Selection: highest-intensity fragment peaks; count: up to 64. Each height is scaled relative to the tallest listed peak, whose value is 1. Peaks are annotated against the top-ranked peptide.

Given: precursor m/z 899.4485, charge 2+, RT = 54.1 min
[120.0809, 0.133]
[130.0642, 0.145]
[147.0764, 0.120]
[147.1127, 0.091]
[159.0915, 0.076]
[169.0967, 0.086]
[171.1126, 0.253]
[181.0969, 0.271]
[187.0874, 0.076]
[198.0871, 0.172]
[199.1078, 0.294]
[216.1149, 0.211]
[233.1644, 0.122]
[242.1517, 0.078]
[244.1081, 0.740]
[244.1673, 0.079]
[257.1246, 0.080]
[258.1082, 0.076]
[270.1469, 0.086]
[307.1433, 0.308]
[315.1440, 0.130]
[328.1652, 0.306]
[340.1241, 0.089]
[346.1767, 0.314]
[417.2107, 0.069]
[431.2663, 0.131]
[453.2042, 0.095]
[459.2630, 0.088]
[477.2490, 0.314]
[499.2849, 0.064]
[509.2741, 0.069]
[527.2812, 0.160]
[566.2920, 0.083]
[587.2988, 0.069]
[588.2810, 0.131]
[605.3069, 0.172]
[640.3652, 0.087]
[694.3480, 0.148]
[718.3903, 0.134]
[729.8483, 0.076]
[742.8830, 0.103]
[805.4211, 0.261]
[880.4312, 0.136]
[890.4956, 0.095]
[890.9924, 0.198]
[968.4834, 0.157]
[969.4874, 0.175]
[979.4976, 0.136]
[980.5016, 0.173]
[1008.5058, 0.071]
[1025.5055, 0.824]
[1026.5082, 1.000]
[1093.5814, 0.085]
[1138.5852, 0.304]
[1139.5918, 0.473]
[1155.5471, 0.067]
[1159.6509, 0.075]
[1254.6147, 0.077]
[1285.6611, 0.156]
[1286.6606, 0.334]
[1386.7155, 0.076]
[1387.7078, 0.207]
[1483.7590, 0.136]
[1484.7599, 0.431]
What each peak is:
ion	m/z
y1	147.1127
y2	307.1433
y4	477.2490
y5	605.3069
y6	718.3903
y7	805.4211
y8	968.4834
y9	1025.5055
y10	1138.5852
y11	1285.6611
y12	1386.7155
y13	1483.7590
b2	244.1081
b3	315.1440
y5-NH3	588.2810
a2	216.1149
internal-APT	270.1469
internal-PTF-H2O	328.1652
internal-PTF	346.1767
internal-APTF	417.2107
internal-PTFI	459.2630
imm(F)	120.0809
imm(W)	159.0915
y8 M+1	969.4874
y9 M+1	1026.5082
Sequences that fit:
* GWAPTFIGYSLQGLC(cam)K - 99%
Modifications: carbamidomethylation on C15; Monoisotopic mass: 1796.8920 Da; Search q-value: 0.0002; Species: Bos taurus

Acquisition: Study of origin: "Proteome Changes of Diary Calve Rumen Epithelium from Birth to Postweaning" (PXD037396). The sample is from Bos taurus. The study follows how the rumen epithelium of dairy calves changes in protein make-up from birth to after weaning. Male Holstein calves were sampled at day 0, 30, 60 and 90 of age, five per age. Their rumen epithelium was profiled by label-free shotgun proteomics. The sample: strain: Holstein; material: rumen epithelium. Enzyme used for proteolysis: trypsin. The instrument in this experiment was Q Exactive HF; ions were fragmented by HCD.